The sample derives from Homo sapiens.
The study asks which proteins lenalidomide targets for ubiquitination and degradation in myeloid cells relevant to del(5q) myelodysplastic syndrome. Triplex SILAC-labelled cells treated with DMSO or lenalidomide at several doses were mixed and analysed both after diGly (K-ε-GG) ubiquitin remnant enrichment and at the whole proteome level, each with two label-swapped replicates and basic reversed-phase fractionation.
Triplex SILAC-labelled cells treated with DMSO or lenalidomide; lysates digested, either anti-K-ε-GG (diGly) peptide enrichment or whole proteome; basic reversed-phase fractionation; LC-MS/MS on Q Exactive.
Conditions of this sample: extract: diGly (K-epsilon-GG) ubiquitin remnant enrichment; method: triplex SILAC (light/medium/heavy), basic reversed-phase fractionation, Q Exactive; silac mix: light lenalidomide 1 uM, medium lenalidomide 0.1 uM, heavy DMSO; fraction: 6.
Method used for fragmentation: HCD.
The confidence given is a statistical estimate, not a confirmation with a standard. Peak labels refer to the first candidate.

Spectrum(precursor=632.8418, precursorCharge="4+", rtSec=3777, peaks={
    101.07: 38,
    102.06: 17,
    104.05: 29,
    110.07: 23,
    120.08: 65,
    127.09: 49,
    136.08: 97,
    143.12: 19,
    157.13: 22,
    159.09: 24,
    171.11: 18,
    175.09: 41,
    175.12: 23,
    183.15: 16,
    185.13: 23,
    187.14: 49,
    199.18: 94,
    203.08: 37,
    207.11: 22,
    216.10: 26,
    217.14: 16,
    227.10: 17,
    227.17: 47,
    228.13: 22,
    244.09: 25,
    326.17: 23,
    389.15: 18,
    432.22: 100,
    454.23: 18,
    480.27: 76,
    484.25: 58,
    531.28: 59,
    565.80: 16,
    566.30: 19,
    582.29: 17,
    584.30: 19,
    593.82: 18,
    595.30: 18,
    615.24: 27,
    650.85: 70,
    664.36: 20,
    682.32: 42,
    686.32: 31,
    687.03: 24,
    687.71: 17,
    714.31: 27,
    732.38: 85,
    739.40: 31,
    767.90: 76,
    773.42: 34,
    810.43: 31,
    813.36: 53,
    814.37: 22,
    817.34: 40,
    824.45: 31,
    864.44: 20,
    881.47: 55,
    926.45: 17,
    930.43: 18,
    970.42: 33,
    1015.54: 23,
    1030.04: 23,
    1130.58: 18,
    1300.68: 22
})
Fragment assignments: y9 (1015.54), y10 +D (1130.58), y12 +GL (1300.68), y12^2 (650.85), y13^2 +Y (732.38), y14^2 +A (767.90), y15^2 +I (824.45), y20^2 (1030.04), y20^3 (687.03), b2 +II (227.17), b7 (739.40), b8 +A (810.43), b9 +A (881.47), y7-17 (686.32), b9-17 (864.44), a2 (199.18), int. INEP (454.23), imm(E) (102.06), imm(Y) (136.08)
Peptide: IINEPTAAAIAYGLDRRGAGERN[Deamidated]V
Probability: 90%
Also possible: nothing close
Mods: deamidation on N23 | Formula: C108H178N34O36 | Calculated monoisotopic mass: 2527.3143 Da | Mass error: +9.4 ppm | Intensity explained: 37% | Bond coverage: 10 of 23 | Protein: Heat shock 70 kDa protein 6 (HSPA6, P17066) | Residues: 174-197 | Taxon: Homo sapiens | Observed mass: 2527.338 Da | Residues whose order the peaks leave open: N3-E4, P5-A7, G13-L14, R16-V24